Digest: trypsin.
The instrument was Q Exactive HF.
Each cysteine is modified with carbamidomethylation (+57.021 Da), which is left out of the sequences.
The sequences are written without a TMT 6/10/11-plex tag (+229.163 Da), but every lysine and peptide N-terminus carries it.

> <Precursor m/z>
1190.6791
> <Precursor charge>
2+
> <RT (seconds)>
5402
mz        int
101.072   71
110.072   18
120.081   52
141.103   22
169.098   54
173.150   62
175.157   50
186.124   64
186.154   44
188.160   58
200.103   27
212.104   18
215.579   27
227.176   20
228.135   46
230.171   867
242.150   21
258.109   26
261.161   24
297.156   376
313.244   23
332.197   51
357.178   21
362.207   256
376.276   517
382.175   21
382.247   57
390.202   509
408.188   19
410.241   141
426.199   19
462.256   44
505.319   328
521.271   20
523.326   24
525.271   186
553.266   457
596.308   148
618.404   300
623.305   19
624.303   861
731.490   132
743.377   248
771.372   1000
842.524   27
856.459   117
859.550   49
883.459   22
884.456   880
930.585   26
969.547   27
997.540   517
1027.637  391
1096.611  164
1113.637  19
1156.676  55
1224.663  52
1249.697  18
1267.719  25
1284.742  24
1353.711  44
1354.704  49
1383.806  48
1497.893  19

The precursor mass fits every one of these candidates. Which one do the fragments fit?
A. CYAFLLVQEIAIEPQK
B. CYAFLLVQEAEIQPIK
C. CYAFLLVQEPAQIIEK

CYAFLLVQEPAQIIEK (C). The b and y ion matches total 14 for A, 14 for B and 19 for C.

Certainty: 0.99
Annotation: 376.28 (y1), 505.32 (y2), 618.40 (y3), 731.49 (y4), 859.55 (y5), 930.59 (y6), 1027.64 (y7), 1156.68 (y8), 1284.74 (y9), 1383.81 (y10), 390.20 (b1), 553.27 (b2), 624.30 (b3), 771.37 (b4), 884.46 (b5), 997.54 (b6), 1096.61 (b7), 1224.66 (b8), 1353.71 (b9), 842.52 (y5-NH3), 1267.72 (y9-NH3), 362.21 (a1), 525.27 (a2), 596.31 (a3), 743.38 (a4), 856.46 (a5), 969.55 (a6), 141.10 (internal PA-CO), 169.10 (internal PA), 200.10 (internal AQ), 227.18 (internal LL), 228.14 (internal VQ), 242.15 (internal QI), 258.11 (internal QE), 261.16 (internal FL), 297.16 (internal PAQ), 332.20 (internal AFL), 357.18 (internal VQE), 382.18 (internal YAF), 410.24 (internal PAQI), 426.20 (internal QEPA), 523.33 (internal PAQII), 101.07 (imm Q), 120.08 (imm F), 230.17 (whole tag), 1354.70 (b9 13C)